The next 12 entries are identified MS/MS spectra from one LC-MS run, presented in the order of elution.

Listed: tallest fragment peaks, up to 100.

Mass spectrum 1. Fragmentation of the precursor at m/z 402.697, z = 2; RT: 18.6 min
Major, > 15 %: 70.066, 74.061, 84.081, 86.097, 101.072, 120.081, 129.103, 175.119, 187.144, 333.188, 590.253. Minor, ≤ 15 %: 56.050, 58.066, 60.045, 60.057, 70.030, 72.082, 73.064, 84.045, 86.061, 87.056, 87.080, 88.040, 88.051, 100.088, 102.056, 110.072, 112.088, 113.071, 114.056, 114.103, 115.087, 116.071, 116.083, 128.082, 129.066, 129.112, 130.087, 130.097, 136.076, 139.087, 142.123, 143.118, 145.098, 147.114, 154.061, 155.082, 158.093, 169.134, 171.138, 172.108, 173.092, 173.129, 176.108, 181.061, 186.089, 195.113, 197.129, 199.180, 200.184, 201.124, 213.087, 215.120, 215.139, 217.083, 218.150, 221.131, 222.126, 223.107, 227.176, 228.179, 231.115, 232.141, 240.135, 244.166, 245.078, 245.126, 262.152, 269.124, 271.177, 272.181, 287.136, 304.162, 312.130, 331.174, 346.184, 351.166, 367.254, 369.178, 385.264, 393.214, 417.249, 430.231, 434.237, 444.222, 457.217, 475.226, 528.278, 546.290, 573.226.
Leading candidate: TLDENGR
Assignment confidence: very strong
Chemical formula: C31H53N11O14 | Calculated monoisotopic mass: 803.3773 Da | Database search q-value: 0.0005 | Measured neutral mass: 803.379 Da
Peak identities: {"a1": 74.06, "E-H2O immonium": 84.05, "L/I immonium": 86.10, "N immonium": 87.06, "D immonium": 88.04, "E immonium": 102.06, "R-NH3 immonium": 112.09, "R immonium": 129.11, "y1-NH3": 158.09, "y1": 175.12, "a2": 187.14, "b2-H2O": 197.13, "b2": 215.14, "y2": 232.14, "y3": 346.18, "y4-H2O": 457.22, "y4": 475.23, "y5-NH3": 573.23, "y5": 590.25}

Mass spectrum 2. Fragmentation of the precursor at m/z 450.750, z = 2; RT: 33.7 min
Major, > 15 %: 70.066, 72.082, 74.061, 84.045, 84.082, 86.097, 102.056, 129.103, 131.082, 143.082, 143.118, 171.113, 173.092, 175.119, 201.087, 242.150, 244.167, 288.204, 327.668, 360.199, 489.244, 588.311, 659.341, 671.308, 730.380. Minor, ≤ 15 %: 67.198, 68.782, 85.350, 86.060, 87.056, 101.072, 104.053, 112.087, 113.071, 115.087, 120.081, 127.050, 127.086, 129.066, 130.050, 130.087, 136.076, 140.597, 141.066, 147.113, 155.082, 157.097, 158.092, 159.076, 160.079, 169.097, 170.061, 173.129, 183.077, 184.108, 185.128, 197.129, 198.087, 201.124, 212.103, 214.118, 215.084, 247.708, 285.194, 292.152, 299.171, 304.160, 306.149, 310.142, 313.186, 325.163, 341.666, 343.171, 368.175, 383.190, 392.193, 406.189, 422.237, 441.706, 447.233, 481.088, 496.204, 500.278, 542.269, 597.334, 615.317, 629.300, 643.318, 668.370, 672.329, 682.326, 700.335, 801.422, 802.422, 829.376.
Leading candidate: VAAAVEGAGR
Assignment confidence: very strong
Chemical formula: C37H65N13O13 | Calculated monoisotopic mass: 899.4825 Da | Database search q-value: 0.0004 | Measured neutral mass: 899.485 Da
Peak identities: {"V immonium": 72.08, "E-H2O immonium": 84.05, "E immonium": 102.06, "R-NH3 immonium": 112.09, "a2": 143.12, "y1-NH3": 158.09, "b2": 171.11, "y1": 175.12, "int(AAA)": 214.12, "b3": 242.15, "a4": 285.19, "b4": 313.19, "y4-NH3": 343.17, "y4": 360.20, "y5": 489.24, "y6": 588.31, "y7": 659.34, "y8": 730.38, "y9": 801.42}

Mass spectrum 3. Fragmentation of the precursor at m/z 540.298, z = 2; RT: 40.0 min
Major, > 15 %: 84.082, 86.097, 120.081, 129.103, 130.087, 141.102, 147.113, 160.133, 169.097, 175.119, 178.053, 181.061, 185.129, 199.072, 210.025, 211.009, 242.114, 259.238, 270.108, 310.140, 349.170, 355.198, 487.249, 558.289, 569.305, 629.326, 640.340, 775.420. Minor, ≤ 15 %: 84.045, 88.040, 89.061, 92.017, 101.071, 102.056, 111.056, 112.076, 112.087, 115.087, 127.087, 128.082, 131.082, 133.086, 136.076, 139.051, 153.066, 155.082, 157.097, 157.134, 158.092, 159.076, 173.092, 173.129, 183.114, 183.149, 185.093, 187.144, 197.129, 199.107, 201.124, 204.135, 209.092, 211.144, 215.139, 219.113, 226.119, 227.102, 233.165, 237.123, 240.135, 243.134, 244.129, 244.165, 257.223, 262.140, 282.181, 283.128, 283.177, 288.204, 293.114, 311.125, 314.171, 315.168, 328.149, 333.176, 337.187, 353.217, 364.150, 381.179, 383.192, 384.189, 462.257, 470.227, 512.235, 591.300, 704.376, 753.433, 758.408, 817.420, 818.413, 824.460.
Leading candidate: SAPAIAPAPER
Assignment confidence: strong
Chemical formula: C47H78N14O15 | Calculated monoisotopic mass: 1078.5771 Da | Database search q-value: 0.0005 | Measured neutral mass: 1078.581 Da
Peak identities: {"E-H2O immonium": 84.05, "L/I immonium": 86.10, "E immonium": 102.06, "R-NH3 immonium": 112.09, "a2": 131.08, "y1-NH3": 158.09, "b2": 159.08, "y1": 175.12, "y3-NH3": 384.19, "y5": 569.31, "y6": 640.34, "y7": 753.43, "y8": 824.46}

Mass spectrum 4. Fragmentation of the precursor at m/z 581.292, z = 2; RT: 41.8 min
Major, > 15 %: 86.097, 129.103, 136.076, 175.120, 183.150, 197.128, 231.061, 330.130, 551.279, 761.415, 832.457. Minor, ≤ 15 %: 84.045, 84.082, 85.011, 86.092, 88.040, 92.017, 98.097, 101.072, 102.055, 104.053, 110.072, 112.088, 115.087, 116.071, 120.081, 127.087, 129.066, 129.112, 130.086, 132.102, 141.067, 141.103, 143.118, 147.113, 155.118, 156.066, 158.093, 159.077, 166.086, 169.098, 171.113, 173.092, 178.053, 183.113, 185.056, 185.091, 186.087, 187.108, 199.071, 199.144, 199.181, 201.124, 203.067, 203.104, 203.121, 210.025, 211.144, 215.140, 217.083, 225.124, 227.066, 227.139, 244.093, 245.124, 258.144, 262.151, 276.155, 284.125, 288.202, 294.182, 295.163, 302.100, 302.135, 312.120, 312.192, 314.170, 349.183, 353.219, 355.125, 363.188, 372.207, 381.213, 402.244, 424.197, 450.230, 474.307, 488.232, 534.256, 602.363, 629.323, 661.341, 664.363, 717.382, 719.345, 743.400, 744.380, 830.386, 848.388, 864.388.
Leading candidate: DDVAPLTTSSR
Assignment confidence: very strong
Chemical formula: C47H80N14O20 | Calculated monoisotopic mass: 1160.5673 Da | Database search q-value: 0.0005 | Measured neutral mass: 1160.569 Da
Peak identities: {"L/I immonium": 86.10, "a1": 88.04, "R-NH3 immonium": 112.09, "int(AP-CO)": 141.10, "int(VA-CO)": 143.12, "y1-NH3": 158.09, "int(AP)": 169.10, "int(VA)": 171.11, "y1": 175.12, "int(PL-CO)": 183.15, "int(TT-H2O)": 185.09, "int(LT-H2O)": 197.13, "a2": 203.07, "int(TT)": 203.10, "int(PL)": 211.14, "int(LT)": 215.14, "b2": 231.06, "y2-NH3": 245.12, "y2": 262.15, "int(PLT-H2O)": 294.18, "a3": 302.14, "b3-H2O": 312.12, "int(PLT)": 312.19, "b3": 330.13, "y3": 349.18, "y7-H2O 2+": 372.21, "y7 2+": 381.21, "y4": 450.23, "y5-NH3": 534.26, "y5": 551.28, "y6": 664.36, "y7-H2O": 743.40, "y7": 761.42, "y8": 832.46}

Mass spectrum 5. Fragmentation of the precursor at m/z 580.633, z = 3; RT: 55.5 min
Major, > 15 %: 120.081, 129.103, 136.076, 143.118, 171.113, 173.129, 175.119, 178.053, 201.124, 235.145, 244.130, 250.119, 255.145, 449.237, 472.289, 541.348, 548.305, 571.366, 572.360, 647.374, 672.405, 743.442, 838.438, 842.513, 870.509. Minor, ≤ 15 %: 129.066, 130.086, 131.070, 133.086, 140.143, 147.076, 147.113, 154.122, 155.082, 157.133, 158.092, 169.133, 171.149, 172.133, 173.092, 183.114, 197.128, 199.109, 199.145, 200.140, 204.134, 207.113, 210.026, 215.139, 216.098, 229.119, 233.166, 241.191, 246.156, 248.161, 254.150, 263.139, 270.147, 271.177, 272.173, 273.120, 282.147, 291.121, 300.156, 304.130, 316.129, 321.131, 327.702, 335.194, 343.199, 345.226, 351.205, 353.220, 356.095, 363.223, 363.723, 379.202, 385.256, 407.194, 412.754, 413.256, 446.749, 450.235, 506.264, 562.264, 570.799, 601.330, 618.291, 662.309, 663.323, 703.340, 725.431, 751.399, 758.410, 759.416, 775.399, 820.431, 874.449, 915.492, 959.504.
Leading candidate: VYSGVVESGSQVVNSTK
Assignment confidence: strong
Chemical formula: C74H122N20O28 | Calculated monoisotopic mass: 1738.8737 Da | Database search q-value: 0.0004 | Measured neutral mass: 1738.877 Da
Peak identities: {"y1-H2O": 129.10, "y1-NH3": 130.09, "Y immonium": 136.08, "y1": 147.11, "a2": 235.15, "y2": 248.16, "b2": 263.14, "y3": 335.19, "a4": 379.20, "b4": 407.19, "y4": 449.24, "b5": 506.26, "y5": 548.31, "y6": 647.37, "y7-NH3": 758.41}

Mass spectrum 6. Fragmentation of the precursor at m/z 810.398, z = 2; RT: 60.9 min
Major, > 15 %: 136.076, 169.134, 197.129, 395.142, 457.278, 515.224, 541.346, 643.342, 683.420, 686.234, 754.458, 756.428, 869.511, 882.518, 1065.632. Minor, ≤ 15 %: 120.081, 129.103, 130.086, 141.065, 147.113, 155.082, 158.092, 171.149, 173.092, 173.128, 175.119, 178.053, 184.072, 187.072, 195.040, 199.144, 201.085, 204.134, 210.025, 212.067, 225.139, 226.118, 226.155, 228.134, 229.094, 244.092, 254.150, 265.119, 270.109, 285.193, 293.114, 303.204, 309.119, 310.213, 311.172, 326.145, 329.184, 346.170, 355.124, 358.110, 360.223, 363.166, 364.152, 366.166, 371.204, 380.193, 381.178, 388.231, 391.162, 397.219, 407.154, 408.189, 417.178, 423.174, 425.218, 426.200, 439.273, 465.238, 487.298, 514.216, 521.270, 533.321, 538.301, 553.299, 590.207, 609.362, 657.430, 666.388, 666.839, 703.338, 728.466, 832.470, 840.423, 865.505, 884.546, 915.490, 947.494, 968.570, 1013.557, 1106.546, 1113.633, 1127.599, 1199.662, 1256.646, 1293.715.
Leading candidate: AEYENMQAPVVGGVR
Assignment confidence: very strong
Chemical formula: C69H110N20O23S | Calculated monoisotopic mass: 1618.7773 Da | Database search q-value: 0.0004 | Measured neutral mass: 1618.781 Da
Peak identities: {"Y immonium": 136.08, "y1-NH3": 158.09, "a2": 173.09, "y1": 175.12, "b2": 201.09, "b3": 364.15, "y4-NH3": 371.20, "y4": 388.23, "int(YEN)": 407.15, "y5": 487.30, "b5-NH3": 590.21, "y7-NH3": 666.39, "y7": 683.42, "y8": 754.46, "y9": 882.52, "y10": 1013.56, "y11": 1127.60, "y12": 1256.65}

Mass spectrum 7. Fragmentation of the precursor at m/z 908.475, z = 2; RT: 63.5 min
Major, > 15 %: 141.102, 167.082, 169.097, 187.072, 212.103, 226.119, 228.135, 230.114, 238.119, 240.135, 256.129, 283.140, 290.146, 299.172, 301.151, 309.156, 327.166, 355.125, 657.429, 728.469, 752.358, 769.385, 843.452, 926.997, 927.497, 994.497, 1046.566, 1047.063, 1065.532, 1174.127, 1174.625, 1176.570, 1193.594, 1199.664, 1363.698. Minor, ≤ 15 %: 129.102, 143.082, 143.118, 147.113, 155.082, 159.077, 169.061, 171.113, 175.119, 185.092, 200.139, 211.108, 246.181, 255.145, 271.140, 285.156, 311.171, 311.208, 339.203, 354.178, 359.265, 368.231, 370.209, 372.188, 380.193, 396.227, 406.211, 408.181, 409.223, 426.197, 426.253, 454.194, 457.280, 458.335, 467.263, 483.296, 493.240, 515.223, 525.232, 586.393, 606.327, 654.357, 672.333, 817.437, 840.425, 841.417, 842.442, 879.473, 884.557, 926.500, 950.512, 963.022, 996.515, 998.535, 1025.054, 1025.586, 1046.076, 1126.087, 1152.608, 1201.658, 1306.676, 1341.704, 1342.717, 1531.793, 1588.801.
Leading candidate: NLGPAGIQAPQPPAVDRD
Assignment confidence: very strong
Chemical formula: C78H126N24O26 | Calculated monoisotopic mass: 1814.9275 Da | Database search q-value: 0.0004 | Measured neutral mass: 1814.935 Da
Peak identities: {"a2": 200.14, "b2-NH3": 211.11, "int(GPA)": 226.12, "b2": 228.14, "int(GPAG)": 283.14, "b3": 285.16, "y2": 290.15, "int(GIQ)": 299.17, "int(LGPA)": 339.20, "int(AGIQ)": 370.21, "int(PAGIQ)": 467.26, "b6-NH3": 493.24, "b7-NH3": 606.33, "y6": 672.33, "y7-NH3": 752.36, "y7": 769.39, "y17-H2O 2+": 842.44, "y9": 994.50, "y10": 1065.53, "y11-NH3": 1176.57, "y11": 1193.59, "y12": 1306.68, "y13": 1363.70, "y15": 1531.79, "y16": 1588.80}

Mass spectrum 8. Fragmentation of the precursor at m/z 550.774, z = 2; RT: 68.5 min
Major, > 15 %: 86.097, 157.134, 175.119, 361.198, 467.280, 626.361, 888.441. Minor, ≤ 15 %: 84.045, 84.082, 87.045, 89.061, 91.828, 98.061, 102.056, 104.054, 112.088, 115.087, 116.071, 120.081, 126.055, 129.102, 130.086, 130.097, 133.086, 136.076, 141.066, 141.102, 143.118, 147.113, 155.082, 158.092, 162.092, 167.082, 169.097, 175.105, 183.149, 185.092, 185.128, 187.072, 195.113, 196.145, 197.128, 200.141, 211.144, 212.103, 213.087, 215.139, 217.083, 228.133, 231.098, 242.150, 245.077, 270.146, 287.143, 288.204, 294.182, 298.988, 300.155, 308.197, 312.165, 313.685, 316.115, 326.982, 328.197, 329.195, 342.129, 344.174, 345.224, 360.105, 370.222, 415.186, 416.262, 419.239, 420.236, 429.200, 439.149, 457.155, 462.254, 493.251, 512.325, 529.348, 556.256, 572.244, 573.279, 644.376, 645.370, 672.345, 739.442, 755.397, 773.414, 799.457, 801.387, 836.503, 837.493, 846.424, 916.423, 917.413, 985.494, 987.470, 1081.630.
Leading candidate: IADEVPDWR
Assignment confidence: very strong
Chemical formula: C49H73N13O16 | Calculated monoisotopic mass: 1099.5298 Da | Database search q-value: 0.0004 | Measured neutral mass: 1099.533 Da
Peak identities: {"E-H2O immonium": 84.05, "L/I immonium": 86.10, "E immonium": 102.06, "R-NH3 immonium": 112.09, "a2": 157.13, "y1-NH3": 158.09, "y1": 175.12, "b2": 185.13, "y4 2+": 287.14, "b3": 300.16, "int(ADE)": 316.12, "y2-NH3": 344.17, "y2": 361.20, "int(ADEV)": 415.19, "b4": 429.20, "y4-NH3": 556.26, "y4": 573.28, "y5": 672.35, "y6": 801.39, "y7": 916.42, "y8": 987.47}
Probably mixed in: IPDEDLAGLR (2+, m/z 549.79): b2 211.14, y2 288.20, y3 345.22, y4 416.26, y5 529.35, y6 644.38, y7 773.41, y8 888.44, y9 985.49

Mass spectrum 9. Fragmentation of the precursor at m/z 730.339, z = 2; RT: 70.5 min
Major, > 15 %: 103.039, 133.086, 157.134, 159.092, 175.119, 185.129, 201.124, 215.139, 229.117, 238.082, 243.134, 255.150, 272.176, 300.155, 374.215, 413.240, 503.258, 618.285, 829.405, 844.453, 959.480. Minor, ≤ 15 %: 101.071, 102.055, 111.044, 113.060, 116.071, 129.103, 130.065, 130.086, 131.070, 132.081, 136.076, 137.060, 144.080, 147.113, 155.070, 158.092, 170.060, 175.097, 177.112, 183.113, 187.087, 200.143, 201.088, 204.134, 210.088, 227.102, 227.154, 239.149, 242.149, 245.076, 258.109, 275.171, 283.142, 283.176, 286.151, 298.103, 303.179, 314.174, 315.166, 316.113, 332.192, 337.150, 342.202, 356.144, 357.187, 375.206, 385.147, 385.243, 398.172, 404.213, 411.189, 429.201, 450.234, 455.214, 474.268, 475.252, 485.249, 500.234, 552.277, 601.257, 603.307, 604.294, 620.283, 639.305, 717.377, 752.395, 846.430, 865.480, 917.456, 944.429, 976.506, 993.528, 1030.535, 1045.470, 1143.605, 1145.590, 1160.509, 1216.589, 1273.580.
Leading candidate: WLDTDPEEVAER
Assignment confidence: strong
Chemical formula: C63H94N16O24 | Calculated monoisotopic mass: 1458.6627 Da | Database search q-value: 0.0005 | Measured neutral mass: 1458.663 Da
Peak identities: {"E immonium": 102.06, "y1-NH3": 158.09, "W immonium": 159.09, "y1": 175.12, "a2": 272.18, "y2-H2O": 286.15, "y3-H2O": 357.19, "y4": 474.27, "y5": 603.31, "y7": 829.41, "y8": 944.43, "y9": 1045.47, "y10": 1160.51, "y11": 1273.58}
Probably mixed in: LEADLAELEAEGAK (2+, m/z 729.87): y1 147.11, b2 243.13, y3 275.17, y4 404.21, b4 429.20, y5 475.25, y6 604.29, y7 717.38, y9 917.46, y10 1030.54

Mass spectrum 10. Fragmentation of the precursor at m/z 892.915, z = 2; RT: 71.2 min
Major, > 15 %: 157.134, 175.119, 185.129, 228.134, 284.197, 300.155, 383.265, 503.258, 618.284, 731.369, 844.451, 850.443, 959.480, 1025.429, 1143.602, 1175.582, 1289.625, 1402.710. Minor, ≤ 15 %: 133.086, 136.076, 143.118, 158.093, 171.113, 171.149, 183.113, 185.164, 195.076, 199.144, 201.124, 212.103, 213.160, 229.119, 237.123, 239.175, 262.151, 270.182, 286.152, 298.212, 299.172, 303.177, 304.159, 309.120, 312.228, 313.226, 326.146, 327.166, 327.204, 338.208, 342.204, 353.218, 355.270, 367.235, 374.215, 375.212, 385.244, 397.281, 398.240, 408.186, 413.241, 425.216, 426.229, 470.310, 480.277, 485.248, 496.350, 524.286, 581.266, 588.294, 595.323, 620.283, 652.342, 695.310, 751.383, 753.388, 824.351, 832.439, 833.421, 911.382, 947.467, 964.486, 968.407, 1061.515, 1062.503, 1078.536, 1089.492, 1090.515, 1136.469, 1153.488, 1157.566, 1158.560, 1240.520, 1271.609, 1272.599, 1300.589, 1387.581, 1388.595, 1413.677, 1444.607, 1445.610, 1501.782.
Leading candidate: AVGLGFSQGGSENNYER
Assignment confidence: strong
Chemical formula: C75H113N23O28 | Calculated monoisotopic mass: 1783.8125 Da | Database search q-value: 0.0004 | Measured neutral mass: 1783.815 Da
Peak identities: {"Y immonium": 136.08, "a2": 143.12, "y1-NH3": 158.09, "b2": 171.11, "y1": 175.12, "b3": 228.13, "y2-H2O": 286.15, "y2": 304.16, "b5": 398.24, "y4": 581.27, "y5": 695.31, "y6": 824.35, "y7": 911.38, "y8": 968.41, "y9": 1025.43, "b12": 1090.52, "y10-NH3": 1136.47, "y10": 1153.49, "y11": 1240.52, "b14-H2O": 1300.59, "y12": 1387.58, "y12 M+1": 1388.60, "y13": 1444.61, "y13 M+1": 1445.61}

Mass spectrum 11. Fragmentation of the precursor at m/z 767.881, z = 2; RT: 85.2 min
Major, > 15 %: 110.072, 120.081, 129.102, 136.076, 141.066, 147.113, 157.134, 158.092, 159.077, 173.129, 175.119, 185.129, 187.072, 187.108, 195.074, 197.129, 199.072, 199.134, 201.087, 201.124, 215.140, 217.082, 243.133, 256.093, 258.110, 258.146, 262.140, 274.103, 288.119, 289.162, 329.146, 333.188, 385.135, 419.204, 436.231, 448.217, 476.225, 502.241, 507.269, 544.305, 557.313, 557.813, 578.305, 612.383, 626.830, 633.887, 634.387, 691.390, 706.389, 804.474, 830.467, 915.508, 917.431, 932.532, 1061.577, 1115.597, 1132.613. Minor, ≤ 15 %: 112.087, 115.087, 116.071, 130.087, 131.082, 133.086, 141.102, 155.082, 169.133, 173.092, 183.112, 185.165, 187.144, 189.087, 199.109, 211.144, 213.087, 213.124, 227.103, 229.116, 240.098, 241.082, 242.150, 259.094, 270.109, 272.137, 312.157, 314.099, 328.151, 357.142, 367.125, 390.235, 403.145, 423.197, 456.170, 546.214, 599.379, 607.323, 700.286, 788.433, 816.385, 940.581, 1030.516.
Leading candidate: ADSEAEQLIAAFGGR
Assignment confidence: very strong
Chemical formula: C65H103N19O24 | Calculated monoisotopic mass: 1533.7423 Da | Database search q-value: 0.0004 | Measured neutral mass: 1533.747 Da
Peak identities: {"R-NH3 immonium": 112.09, "F immonium": 120.08, "y1-NH3": 158.09, "a2": 159.08, "y1": 175.12, "b2": 187.07, "b3-H2O": 256.09, "int(SEA-H2O)": 270.11, "y3-NH3": 272.14, "b3": 274.10, "int(SEA)": 288.12, "y3": 289.16, "int(AEQ)": 329.15, "b4-H2O": 385.14, "b4": 403.15, "y4-NH3": 419.20, "y4": 436.23, "b5-H2O": 456.17, "y5": 507.27, "y6": 578.31, "y7": 691.39, "y8": 804.47, "y9-NH3": 915.51, "y9": 932.53, "y10": 1061.58, "y11": 1132.61}

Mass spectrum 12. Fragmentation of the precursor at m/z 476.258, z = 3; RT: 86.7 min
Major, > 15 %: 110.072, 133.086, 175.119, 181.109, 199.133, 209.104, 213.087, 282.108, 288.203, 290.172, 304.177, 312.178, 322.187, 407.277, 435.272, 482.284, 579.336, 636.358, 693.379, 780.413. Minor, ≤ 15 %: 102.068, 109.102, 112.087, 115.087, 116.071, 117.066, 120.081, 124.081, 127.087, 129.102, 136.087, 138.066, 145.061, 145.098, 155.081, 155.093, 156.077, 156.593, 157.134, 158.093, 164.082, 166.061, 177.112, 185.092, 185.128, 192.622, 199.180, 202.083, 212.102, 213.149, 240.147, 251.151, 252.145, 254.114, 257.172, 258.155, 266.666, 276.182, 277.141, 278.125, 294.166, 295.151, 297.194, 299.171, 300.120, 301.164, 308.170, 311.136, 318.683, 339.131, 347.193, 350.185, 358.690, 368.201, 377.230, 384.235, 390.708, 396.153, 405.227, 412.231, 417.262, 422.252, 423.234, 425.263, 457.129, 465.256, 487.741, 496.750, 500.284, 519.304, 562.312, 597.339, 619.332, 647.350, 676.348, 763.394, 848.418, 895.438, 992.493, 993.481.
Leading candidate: HAIIPDSGGPGLHR
Assignment confidence: very strong
Chemical formula: C62H99N21O18 | Calculated monoisotopic mass: 1425.7477 Da | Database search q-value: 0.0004 | Measured neutral mass: 1425.752 Da
Peak identities: {"H immonium": 110.07, "R-NH3 immonium": 112.09, "int(SG-CO)": 117.07, "int(GP-CO)": 127.09, "int(SG)": 145.06, "int(GP)": 155.08, "y2 2+": 156.59, "int(AI-CO)": 157.13, "y1-NH3": 158.09, "y1": 175.12, "a2": 181.11, "int(PD-CO)": 185.09, "int(AI)": 185.13, "int(SGG)": 202.08, "b2": 209.10, "int(GGP)": 212.10, "int(PD)": 213.09, "int(LH)": 251.15, "b5 2+": 266.67, "int(PDS-H2O)": 282.11, "y5 2+": 290.17, "y2-H2O": 294.17, "y2-NH3": 295.15, "int(PDS)": 300.12, "b3-H2O": 304.18, "int(GLH)": 308.17, "y2": 312.18, "y6 2+": 318.68, "b3": 322.19, "y7 2+": 347.19, "b7-H2O 2+": 358.69, "y8 2+": 390.71, "int(PGLH)": 405.23, "a4": 407.28, "b4-H2O": 417.26, "y3": 425.26, "b4": 435.27, "y4-NH3": 465.26, "y4": 482.28, "y10-H2O 2+": 487.74, "y10 2+": 496.75, "y5-NH3": 562.31, "y5": 579.34, "y6-NH3": 619.33, "y6": 636.36, "b6": 647.35, "y7-NH3": 676.35, "y7": 693.38, "y8": 780.41, "y9": 895.44, "y10": 992.49}

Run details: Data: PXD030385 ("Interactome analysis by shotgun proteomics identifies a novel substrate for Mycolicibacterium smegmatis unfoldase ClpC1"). Sampled organism(s): Mycolicibacterium smegmatis MC2 155. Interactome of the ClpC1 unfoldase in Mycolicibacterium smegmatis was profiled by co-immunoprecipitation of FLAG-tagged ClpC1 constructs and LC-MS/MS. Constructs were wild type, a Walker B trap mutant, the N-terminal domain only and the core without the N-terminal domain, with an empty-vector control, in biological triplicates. Experimental condition: strain: MC2155; treatment: anti-FLAG co-immunoprecipitation. Protease: trypsin. The peptides were measured on Q Exactive.